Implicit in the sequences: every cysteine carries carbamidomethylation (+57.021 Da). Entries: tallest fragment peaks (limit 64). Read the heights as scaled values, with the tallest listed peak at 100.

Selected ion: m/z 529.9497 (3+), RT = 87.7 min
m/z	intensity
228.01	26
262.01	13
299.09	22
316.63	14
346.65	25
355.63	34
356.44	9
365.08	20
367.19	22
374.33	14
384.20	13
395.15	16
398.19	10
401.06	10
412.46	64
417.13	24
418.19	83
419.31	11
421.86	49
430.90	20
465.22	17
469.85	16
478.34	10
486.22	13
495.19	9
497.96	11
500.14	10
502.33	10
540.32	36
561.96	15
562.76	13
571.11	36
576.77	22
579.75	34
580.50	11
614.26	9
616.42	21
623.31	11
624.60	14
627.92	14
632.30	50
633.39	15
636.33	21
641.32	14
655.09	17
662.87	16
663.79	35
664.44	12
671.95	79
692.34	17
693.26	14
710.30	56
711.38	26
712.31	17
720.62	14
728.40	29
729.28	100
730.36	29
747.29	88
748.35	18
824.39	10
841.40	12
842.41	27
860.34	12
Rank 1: LNALQTSIDTIRNE
How sure: 99%
Modifications: none
Molecular formula: C66H114N20O25
Monoisotopic mass: 1586.8264 Da
Precursor mass error: +0.5 ppm
Intensity explained: 39%
Bond coverage: 8 of 13
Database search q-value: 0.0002
Source protein: Uncharacterized protein C458.02c (SPAC458.02c, Q9P3W6)
Location: 150-163
Organism: Schizosaccharomyces pombe
Residues the ladder does not order: L1-A3, L4-Q5, T10-I11, N13-E14
Fragment ions: y2+ = 262.01 | b3+ = 299.09 | b7-H2O++ = 355.63 | y6++ = 374.33 | a4+ = 384.20 | b8-H2O++ = 412.46 | y3+ = 418.19 | y3+ M+1 = 419.31 | y7++ = 430.90 | b5+ = 540.32 | y5-H2O+ = 614.26 | b6-H2O+ = 623.31 | y5+ = 632.30 | y5+ M+1 = 633.39 | b6+ = 641.32 | b12++ = 663.79 | b7+ = 728.40 | y6+ = 747.29 | y6+ M+1 = 748.35 | b8+ = 841.40 | y7+ = 860.34

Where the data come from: Taxon: Schizosaccharomyces pombe OY26. Sample details: strain: oy26; material: whole cell lysate; extract: in-gel digest with GluC. Protein digestion was performed with Glu-C. MS2 spectra: CID, acquired on LTQ Orbitrap Elite. MS2 resolution: low (0.5 m/z tolerance).